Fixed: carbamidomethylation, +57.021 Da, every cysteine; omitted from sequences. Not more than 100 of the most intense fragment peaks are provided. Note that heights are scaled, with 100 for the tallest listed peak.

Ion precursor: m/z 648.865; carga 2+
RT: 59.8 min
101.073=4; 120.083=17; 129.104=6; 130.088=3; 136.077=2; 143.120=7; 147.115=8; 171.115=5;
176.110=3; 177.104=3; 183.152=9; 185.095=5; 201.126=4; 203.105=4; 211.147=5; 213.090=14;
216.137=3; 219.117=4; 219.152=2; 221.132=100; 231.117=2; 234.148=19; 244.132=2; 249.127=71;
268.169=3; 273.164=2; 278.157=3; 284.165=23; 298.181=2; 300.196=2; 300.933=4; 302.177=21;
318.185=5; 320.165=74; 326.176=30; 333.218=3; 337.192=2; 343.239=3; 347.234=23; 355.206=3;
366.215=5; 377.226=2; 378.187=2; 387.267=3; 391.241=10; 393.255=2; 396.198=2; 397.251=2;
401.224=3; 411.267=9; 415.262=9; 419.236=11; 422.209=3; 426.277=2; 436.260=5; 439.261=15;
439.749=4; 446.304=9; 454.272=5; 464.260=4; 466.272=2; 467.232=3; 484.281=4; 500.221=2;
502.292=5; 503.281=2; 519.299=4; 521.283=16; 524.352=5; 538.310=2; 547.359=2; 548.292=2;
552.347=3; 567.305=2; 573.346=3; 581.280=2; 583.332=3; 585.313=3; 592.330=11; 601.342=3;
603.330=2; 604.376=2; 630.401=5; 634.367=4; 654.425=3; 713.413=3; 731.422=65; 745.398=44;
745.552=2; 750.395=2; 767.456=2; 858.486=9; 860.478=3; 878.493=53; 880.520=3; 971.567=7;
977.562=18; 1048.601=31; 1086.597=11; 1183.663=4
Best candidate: TFAVFPIGSVMK
Match probability: 99%
Mods: none | Chemical formula: C62H97N13O15S | Matched intensity: 57% | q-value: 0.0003 | Precursor neutral mass: 1295.715 Da | Residues the ladder does not order: T1-F2
Peak labels: 147.115 = y1 | 278.157 = y2 | 377.226 = y3 | 464.260 = y4 | 521.283 = y5 | 634.367 = y6 | 731.422 = y7 | 366.215 = y7(2+) | 878.493 = y8 | 439.749 = y8(2+) | 977.562 = y9 | 1048.601 = y10 | 249.127 = b2 | 320.165 = b3 | 419.236 = b4 | 129.104 = y1-18 | 130.088 = y1-17 | 713.413 = y7-18 | 860.478 = y8-18 | 231.117 = b2-18 | 401.224 = b4-18 | 548.292 = b5-18 | 221.132 = a2 | 391.241 = a4 | 143.120 = internal AV-28 | 171.115 = internal AV | 219.117 = internal FA | 244.132 = internal GSV | 268.169 = internal PIG | 318.185 = internal FAV | 454.272 = internal PIGSV | 585.313 = internal PIGSVM | 120.083 = F immonium
Likely co-fragmented peptide: LPDLLPEWSVK (2+, m/z 648.87): 211.147 = b2 | 326.176 = b3 | 333.218 = y3 | 439.261 = b4 | 519.299 = y4 | 552.347 = b5 | 745.398 = y6 | 858.486 = y7 | 971.567 = y8 | 1086.597 = y9

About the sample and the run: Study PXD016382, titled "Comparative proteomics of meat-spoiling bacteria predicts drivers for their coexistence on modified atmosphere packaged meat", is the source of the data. The peptides result from digestion with trypsin. Fragmentation by HCD; spectra measured on Q Exactive HF-X.